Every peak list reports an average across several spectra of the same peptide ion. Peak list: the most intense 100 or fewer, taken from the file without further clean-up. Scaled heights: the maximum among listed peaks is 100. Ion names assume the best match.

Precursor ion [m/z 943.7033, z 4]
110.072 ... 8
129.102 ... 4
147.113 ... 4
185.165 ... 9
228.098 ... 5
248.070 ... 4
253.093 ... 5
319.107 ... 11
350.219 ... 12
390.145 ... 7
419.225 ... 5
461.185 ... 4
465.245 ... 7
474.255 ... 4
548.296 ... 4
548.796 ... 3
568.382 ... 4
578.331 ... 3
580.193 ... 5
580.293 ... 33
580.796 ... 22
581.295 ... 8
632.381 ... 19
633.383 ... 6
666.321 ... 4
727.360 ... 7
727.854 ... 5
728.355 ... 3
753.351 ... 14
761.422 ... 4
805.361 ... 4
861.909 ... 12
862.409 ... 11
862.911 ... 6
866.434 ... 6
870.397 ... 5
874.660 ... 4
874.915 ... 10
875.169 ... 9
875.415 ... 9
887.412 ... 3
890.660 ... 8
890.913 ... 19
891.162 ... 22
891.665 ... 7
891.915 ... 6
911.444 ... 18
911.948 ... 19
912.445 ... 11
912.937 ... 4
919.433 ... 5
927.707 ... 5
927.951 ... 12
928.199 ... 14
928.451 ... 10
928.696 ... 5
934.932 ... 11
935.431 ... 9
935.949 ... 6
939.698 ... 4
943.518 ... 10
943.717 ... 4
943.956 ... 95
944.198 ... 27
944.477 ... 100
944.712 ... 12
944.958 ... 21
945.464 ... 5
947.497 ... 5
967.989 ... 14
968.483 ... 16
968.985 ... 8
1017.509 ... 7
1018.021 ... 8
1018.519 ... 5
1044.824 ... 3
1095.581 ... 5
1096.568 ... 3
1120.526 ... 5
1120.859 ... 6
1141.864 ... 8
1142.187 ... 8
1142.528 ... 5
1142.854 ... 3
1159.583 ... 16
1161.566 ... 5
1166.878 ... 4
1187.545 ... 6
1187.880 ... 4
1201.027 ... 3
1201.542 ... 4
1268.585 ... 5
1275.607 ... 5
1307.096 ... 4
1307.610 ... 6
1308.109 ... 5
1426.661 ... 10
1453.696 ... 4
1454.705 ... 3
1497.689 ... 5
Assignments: y9++ = 580.293, y30++++ 13C2 = 891.162, y9++ 13C = 580.796, b16++ 13C = 911.948, y30++++ 13C = 890.913, y5 = 632.381, b16++ = 911.444, b17++ 13C = 968.483, y9 = 1159.583, b17++ = 967.989, precursor-CH4SO++++ 13C2 = 928.199, precursor-CH4SO++++ 13C = 927.951, b3 = 350.219, b15++ = 861.909, b15++ 13C = 862.409, b16++ 13C2 = 912.445, precursor-CH4SO++++ 13C3 = 928.451, a2 = 185.165, y9++ 13C2 = 581.295, b18++ 13C = 1018.021, b17++ 13C2 = 968.985, immonium H = 110.072, y30++++ = 890.660, b12++ = 727.360, b4 = 465.245, b18++ = 1017.509, y5 13C = 633.383, b23++ 13C = 1307.610, b15++ 13C2 = 862.911, y7 = 947.497, b23++ 13C2 = 1308.109, b26-NH3++ = 1497.689, HD internal = 253.093, y9-CH4SO = 1095.581, b18++ 13C2 = 1018.519, y15++ = 919.433, precursor-CH4SO++++ = 927.707, b12++ 13C = 727.854, y9-CH4SO++ = 548.296, b16++ 13C3 = 912.937, y1 = 147.113, b12 = 1453.696, b23++ = 1307.096, y7++ = 474.255, y6 = 761.422, y1-H2O = 129.102, y5-CH4SO = 568.382, b12 13C = 1454.705, b5 = 578.331, y9-CH4SO 13C = 1096.568, b12++ 13C2 = 728.355, y9-CH4SO++ 13C = 548.796, y15-CH4SO++ = 887.412
Matches:
- VIHDISEM[+15.9949]NRIEPGDVLVTDM[+15.9949]TDPDWEPIM[+15.9949]KK - very high, 99%
PTMs: oxidation on M8, oxidation on M21 and oxidation on M30; Chemical formula: C162H259N41O56S3; Monoisotopic mass: 3770.7842 Da; Explained intensity: 48%; Organism: Escherichia coli; Order not shown by the fragments: V1-I2, S6-E12, P13-D15, T19-D23, P24-D25, P28-K31

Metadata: The sample originates from Escherichia coli. Fragmented using HCD.